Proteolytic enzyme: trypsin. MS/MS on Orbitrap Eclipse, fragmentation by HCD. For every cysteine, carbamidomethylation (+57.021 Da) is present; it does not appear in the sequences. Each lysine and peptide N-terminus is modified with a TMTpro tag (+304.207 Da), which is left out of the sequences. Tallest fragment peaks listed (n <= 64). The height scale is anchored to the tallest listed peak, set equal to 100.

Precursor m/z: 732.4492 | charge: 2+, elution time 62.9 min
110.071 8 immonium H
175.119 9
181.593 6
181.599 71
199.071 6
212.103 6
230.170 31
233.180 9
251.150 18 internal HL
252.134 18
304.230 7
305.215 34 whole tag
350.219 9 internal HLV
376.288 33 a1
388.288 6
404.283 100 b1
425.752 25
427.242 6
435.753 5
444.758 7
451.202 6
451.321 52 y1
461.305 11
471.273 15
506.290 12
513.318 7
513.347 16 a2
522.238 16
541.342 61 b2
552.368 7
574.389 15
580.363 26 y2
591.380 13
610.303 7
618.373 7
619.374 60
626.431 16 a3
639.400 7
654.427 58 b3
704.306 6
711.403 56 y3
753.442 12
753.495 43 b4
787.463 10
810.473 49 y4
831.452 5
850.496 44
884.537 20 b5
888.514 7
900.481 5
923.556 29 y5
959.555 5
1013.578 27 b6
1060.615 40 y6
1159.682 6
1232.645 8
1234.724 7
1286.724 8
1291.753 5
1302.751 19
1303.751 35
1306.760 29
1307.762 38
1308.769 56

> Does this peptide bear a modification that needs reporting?
No, none.

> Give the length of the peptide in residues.
It contains 7 residues.

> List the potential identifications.
VHLVMEK
Confidence: 99%